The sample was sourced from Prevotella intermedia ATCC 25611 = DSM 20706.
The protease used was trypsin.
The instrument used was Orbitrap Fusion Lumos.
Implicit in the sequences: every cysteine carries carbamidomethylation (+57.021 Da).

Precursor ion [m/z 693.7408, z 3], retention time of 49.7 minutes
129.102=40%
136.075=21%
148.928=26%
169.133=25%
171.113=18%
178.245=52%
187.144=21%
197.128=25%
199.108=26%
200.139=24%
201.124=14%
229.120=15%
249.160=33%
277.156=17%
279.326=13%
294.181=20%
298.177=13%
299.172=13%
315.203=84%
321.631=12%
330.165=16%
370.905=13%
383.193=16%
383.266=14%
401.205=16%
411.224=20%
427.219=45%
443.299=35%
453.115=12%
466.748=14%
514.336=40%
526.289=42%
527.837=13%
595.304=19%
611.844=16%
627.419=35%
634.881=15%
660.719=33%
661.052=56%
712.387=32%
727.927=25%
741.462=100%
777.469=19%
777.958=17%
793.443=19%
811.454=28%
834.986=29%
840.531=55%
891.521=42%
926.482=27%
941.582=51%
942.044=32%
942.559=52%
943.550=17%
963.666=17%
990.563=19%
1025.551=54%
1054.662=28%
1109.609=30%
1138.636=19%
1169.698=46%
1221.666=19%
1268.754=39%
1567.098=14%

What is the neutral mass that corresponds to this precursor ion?
Using (m/z − 1.00728) × 3, the mass is 2078.201 Da.

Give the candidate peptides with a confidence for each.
{"VPTLDVSVVDLTVNLAKPAK": "99%"}

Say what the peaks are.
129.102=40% [y1-H2O]
136.075=21% [?]
148.928=26% [?]
169.133=25% [a2]
171.113=18% [internal PT-CO]
178.245=52% [?]
187.144=21% [?]
197.128=25% [b2]
199.108=26% [internal PT]
200.139=24% [y2-H2O]
201.124=14% [y2-NH3]
229.120=15% [internal LD]
249.160=33% [y5-NH3^2]
277.156=17% [?]
279.326=13% [?]
294.181=20% [?]
298.177=13% [b3]
299.172=13% [internal NLA]
315.203=84% [y3]
321.631=12% [?]
330.165=16% [internal TLD]
370.905=13% [?]
383.193=16% [?]
383.266=14% [?]
401.205=16% [internal DVSV]
411.224=20% [?]
427.219=45% [internal PTLD]
443.299=35% [y4]
453.115=12% [?]
466.748=14% [?]
514.336=40% [y5]
526.289=42% [b5]
527.837=13% [y10^2]
595.304=19% [?]
611.844=16% [?]
627.419=35% [y6]
634.881=15% [y12^2]
660.719=33% [y19^3]
661.052=56% [y19^3 iso1]
712.387=32% [b7]
727.927=25% [y14^2]
741.462=100% [y7]
777.469=19% [y15^2]
777.958=17% [?]
793.443=19% [b8-H2O]
811.454=28% [b8]
834.986=29% [y16^2]
840.531=55% [y8]
891.521=42% [y17^2]
926.482=27% [?]
941.582=51% [y9]
942.044=32% [y18^2]
942.559=52% [?]
943.550=17% [?]
963.666=17% [?]
990.563=19% [y19^2]
1025.551=54% [b10]
1054.662=28% [y10]
1109.609=30% [?]
1138.636=19% [b11]
1169.698=46% [y11]
1221.666=19% [b12-H2O]
1268.754=39% [y12]
1567.098=14% [?]